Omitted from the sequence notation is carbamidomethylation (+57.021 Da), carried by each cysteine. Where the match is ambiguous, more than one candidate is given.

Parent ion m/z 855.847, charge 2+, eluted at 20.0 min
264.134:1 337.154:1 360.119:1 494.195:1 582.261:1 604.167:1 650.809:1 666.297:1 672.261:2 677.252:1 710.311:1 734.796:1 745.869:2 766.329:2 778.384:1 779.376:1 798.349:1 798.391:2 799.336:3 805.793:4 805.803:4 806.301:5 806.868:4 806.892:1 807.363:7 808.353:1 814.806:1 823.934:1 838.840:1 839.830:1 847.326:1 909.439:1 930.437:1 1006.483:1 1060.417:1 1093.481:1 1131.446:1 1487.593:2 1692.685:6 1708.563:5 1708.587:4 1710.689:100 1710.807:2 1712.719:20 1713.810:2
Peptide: HSGPNSADS[+79.9663]ANDGFVR (prob. 0.90)
Modifications: phosphorylation on S9
Elemental formula: C66H100N23O29P
Matched intensity: 57%
Protein: Heterogeneous nuclear ribonucleoprotein F (HNRNPF, P52597)
Protein positions: 99-114
Organism: Homo sapiens
Order not shown by the fragments: H1-S6, D8-S9, A10-R16
Ions assigned: y13-H3PO4++ at 666.297; y14-H2O++ at 734.796; y7+ at 778.384; prec-H3PO4++ at 806.868; prec-H3PO4++ isotope at 807.363; prec-NH3++ at 847.326; y9+ at 1060.417; y10+ at 1131.446; prec+ at 1710.689

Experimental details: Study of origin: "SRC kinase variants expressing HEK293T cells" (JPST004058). The sample material stems from Homo sapiens. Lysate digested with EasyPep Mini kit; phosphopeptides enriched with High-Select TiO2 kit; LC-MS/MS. Sample conditions: strain: HEK293T; material: cell lysate; extract: TiO2 phosphopeptide enrichment. Digestion of the proteins employed trypsin.